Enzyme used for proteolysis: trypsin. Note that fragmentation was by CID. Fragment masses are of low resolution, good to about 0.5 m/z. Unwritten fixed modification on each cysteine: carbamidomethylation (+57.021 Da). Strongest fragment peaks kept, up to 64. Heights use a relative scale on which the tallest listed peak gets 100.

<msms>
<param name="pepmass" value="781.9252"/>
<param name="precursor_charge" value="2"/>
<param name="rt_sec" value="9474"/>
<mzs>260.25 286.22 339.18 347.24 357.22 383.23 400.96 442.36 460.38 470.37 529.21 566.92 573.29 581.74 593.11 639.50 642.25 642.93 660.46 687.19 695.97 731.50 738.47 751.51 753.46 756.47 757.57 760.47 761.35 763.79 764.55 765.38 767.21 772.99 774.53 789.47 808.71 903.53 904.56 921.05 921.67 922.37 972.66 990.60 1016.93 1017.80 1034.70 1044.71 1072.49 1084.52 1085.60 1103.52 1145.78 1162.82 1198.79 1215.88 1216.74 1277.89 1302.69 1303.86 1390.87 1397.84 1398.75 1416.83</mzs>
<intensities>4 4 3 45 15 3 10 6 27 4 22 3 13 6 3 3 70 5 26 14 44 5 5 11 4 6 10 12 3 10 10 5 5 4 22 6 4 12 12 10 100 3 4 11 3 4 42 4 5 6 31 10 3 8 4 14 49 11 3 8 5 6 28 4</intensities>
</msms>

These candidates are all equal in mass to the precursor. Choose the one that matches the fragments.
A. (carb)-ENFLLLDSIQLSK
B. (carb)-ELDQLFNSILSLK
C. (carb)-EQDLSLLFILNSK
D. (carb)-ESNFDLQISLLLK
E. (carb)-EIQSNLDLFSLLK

B, peptide (carb)-ELDQLFNSILSLK.

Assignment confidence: probable
What each peak is: 260.25 = y2 | 286.22 = b2 | 347.24 = y3 | 383.23 = b3-H2O | 400.96 = b3 | 442.36 = y4-H2O | 460.38 = y4 | 529.21 = b4 | 573.29 = y5 | 639.50 = y11++ | 642.25 = b5 | 660.46 = y6 | 687.19 = y12-H2O++ | 695.97 = y12++ | 756.47 = y7-H2O | 757.57 = y7-NH3 | 772.99 = p-H2O++ | 774.53 = y7 | 789.47 = b6 | 903.53 = b7 | 921.67 = y8 | 972.66 = b8-H2O | 990.60 = b8 | 1017.80 = y9-NH3 | 1034.70 = y9 | 1085.60 = b9-H2O | 1103.52 = b9 | 1145.78 = y10-NH3 | 1162.82 = y10 | 1198.79 = b10-H2O | 1216.74 = b10 | 1277.89 = y11 | 1303.86 = b11 | 1390.87 = y12 | 1398.75 = b12-H2O | 1416.83 = b12